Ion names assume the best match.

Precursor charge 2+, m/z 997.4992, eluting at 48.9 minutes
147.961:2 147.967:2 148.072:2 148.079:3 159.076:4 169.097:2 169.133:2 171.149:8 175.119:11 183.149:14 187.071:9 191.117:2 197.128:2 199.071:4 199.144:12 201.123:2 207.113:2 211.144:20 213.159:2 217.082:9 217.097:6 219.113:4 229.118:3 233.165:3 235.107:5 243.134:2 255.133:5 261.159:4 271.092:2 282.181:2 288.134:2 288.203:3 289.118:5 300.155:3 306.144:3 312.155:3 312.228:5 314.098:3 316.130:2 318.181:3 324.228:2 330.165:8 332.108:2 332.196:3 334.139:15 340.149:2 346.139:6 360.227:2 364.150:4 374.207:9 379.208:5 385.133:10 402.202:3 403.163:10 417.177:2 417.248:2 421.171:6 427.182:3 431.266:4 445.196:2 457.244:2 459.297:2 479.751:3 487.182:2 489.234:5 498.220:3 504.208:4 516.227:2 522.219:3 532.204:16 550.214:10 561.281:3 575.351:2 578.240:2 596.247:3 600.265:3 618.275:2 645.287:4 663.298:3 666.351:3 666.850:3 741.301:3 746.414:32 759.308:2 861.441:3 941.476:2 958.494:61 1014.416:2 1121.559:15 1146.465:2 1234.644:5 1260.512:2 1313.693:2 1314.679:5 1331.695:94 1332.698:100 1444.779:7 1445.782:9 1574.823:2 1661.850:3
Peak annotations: -
Top hit: no peptide assigned

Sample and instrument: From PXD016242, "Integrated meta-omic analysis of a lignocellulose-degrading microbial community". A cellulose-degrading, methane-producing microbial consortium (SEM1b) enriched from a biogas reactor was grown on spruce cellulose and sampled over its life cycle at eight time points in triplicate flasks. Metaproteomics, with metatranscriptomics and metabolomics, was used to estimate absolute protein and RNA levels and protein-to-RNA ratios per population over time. The digest was prepared with trypsin. The mass spectrometer used was Q Exactive, with HCD as the fragmentation method.